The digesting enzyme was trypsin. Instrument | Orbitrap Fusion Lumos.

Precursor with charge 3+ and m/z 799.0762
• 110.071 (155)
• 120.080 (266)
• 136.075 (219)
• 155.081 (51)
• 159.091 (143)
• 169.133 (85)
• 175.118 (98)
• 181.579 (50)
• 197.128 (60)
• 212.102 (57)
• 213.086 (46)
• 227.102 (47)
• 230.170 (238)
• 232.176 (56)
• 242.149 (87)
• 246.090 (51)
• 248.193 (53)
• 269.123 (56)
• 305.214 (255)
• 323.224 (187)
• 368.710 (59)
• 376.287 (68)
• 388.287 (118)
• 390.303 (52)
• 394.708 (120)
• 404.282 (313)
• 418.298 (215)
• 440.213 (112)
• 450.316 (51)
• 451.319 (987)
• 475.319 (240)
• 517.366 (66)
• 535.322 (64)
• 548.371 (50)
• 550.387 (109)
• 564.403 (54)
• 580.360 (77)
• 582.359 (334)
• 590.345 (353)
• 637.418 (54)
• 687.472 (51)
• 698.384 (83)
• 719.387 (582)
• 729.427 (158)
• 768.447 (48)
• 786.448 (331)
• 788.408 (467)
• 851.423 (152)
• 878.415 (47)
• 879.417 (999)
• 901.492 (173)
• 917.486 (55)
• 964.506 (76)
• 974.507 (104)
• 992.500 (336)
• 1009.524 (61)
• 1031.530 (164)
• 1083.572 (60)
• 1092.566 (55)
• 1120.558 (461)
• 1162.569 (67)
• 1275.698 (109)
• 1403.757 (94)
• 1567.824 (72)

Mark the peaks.
879.42 = b5, 451.32 = y1, 719.39 = b4, 1120.56 = b7, 590.35 = b3, 992.50 = b6, 582.36 = y2, 786.45 = y4, 404.28 = b1, 120.08 = immonium F, 305.21 = tag ion, 475.32 = b2, 1031.53 = y7, 729.43 = y3, 851.42 = a5, 974.51 = y6, 242.15 = int. IQ, 964.51 = a6, 376.29 = a1, 1162.57 = y8, 1092.57 = a7, 917.49 = y5, 246.09 = int. MGG

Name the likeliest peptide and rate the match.
(tmtpro)-VADEC(cam)IQIMGGMGFMK(tmtpro) (prob. 0.99)